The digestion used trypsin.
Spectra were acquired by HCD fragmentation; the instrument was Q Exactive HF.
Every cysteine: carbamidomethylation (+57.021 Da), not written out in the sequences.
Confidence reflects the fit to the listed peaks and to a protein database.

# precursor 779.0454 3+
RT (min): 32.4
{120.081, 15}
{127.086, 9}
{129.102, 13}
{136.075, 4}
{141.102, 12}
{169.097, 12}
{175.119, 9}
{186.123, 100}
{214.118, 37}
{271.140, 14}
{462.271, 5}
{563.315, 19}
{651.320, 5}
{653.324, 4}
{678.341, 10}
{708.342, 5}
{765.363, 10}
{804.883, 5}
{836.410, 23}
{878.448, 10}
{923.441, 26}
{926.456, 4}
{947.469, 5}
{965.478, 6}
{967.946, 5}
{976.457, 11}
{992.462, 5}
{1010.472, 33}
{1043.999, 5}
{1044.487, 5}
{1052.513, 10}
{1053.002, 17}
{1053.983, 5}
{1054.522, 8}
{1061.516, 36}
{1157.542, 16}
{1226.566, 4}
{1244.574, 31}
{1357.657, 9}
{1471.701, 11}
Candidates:
- NVGLTQNHNISFSSGTDTSSLR	75%
- NVGLTQNHNLSFSSGTDTSSLR	25%
Leucine and isoleucine cannot be told apart here.
Peak identities (best match): 186.123 [a2], 214.118 [b2], 1061.516 [y20++], 1010.472 [y10], 1244.574 [y12], 923.441 [y9], 836.410 [y8], 563.315 [y5], 1053.002 [y20-NH3++], 1157.542 [y11], 120.081 [imm. F], 271.140 [b3], 976.457 [y18++], 1471.701 [y14], 678.341 [y6], 1052.513 [y20-H2O++], 1357.657 [y13], 175.119 [y1], 804.883 [y15++], 967.946 [y18-NH3++], 992.462 [y10-H2O], 462.271 [y4], 1226.566 [y12-H2O]